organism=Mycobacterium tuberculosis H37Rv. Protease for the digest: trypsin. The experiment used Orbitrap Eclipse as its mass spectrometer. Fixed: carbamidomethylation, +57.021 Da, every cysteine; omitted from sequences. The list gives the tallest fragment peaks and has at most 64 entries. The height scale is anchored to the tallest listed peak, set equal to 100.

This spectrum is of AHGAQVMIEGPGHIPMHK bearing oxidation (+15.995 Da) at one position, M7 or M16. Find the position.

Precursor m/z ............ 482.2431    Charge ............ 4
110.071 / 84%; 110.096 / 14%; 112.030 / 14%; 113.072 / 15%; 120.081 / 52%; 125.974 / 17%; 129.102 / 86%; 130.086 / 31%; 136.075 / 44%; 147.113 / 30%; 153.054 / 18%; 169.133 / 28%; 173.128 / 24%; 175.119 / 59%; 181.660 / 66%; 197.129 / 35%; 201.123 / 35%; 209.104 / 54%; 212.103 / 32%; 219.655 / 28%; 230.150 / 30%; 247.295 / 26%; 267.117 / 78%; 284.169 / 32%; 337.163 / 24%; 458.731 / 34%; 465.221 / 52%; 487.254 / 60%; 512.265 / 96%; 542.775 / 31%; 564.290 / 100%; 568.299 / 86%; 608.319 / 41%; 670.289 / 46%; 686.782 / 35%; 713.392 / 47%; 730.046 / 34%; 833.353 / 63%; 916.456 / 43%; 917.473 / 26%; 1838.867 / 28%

Agreement with y9++ at 487.254, y4 at 512.265 and y11++ at 608.319 is found for M7 but not for M16. M7 bears the modification, and the peptide is AHGAQVM[Oxidation]IEGPGHIPMHK.

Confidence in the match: confident
Marked peaks: 110.071 [immonium H], 129.102 [y1-H2O], 130.086 [y1-NH3], 147.113 [y1], 209.104 [b2], 212.103 [internal GPG], 284.169 [y2], 337.163 [b4], 465.221 [b5], 487.254 [y9++], 512.265 [y4], 542.775 [y10-H2O++], 564.290 [b6], 608.319 [y11++]